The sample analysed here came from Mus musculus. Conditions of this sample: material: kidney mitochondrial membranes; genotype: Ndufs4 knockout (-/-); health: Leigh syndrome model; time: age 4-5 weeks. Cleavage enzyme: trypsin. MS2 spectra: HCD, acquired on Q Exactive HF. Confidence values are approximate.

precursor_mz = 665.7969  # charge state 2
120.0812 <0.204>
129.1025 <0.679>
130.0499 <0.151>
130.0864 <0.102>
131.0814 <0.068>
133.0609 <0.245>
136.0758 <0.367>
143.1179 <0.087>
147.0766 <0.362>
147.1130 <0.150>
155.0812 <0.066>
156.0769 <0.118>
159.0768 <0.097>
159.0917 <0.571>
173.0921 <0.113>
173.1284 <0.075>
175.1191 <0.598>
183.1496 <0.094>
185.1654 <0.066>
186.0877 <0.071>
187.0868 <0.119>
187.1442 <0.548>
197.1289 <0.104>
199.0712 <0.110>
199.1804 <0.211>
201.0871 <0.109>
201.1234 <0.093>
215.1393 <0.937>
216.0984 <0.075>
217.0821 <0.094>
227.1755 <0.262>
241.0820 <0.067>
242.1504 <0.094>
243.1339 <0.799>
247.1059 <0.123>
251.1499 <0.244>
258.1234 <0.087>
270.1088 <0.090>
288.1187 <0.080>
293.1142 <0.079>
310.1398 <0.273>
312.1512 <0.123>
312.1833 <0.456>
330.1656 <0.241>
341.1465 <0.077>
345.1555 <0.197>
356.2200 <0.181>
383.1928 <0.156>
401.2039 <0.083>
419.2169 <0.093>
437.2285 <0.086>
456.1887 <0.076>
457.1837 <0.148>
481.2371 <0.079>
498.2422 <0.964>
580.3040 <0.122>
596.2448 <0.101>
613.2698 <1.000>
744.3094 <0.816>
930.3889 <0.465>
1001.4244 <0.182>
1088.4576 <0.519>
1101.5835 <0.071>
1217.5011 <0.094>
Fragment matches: y1 = 175.1191; y4 = 498.2422; y5 = 613.2698; y6 = 744.3094; y7 = 930.3889; y8 = 1001.4244; y9 = 1088.4576; y10 = 1217.5011; b2 = 243.1339; b3 = 330.1656; b4 = 401.2039; y5-NH3 = 596.2448; y7-NH3++ = 457.1837; b4-H2O = 383.1928; a2 = 215.1393; internal SA-CO = 131.0814; internal SA = 159.0768; internal ES-H2O = 199.0712; internal ES = 217.0821; internal AW = 258.1234; internal ESA-H2O = 270.1088; internal ESA = 288.1187; internal SAW = 345.1555; immonium W = 159.0917
Top candidate: IESAWMN(deam)GEHR (prob. 0.99)
Modifications: deamidation on N7
Formula: C56H83N17O19S
Theoretical neutral mass: 1329.5772 Da
Mass error: +1.5 ppm
Species: Mus musculus